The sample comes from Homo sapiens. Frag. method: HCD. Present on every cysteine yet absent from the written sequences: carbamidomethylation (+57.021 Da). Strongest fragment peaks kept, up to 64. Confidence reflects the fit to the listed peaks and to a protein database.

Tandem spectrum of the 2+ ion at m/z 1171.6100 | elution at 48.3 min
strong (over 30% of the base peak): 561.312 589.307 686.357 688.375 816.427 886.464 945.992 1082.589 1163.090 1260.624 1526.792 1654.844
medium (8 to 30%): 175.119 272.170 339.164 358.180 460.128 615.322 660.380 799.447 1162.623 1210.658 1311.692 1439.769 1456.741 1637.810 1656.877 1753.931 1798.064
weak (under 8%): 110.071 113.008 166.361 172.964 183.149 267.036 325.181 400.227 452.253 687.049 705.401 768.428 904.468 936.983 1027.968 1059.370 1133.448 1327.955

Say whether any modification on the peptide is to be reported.
Yes. What should be reported: cyclisation to pyroglutamate on the N-terminus.

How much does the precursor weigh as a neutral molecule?
It is 2341.205 Da, since (m/z − 1.00728) × 2 gives that value.

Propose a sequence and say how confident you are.
[Gln->pyro-Glu]-QVQLHVQSQTQPVSLANTQPR (99%)

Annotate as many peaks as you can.
589.307 (b5+), 1082.589 (y10+), 688.375 (b6+), 1654.844 (y15+), 1163.090 (p-NH3++), 1526.792 (y14+), 816.427 (b7+), 886.464 (y8+), 1260.624 (b11+), 561.312 (a5+), 945.992 (y17++), 686.357 (y6+), 1753.931 (y16+), 272.170 (y2+), 339.164 (b3+), 615.322 (y5+), 1311.692 (y12+), 1210.658 (y11+), 1656.877 (b15+), 1456.741 (b13+), 1637.810 (y15-NH3+), 1439.769 (y13+), 660.380 (a6+), 1162.623 (p-H2O++), 799.447 (y7+), 175.119 (y1+), 110.071 (imm(H)), 936.983 (y17-H2O++), 400.227 (y3+), 452.253 (b4+)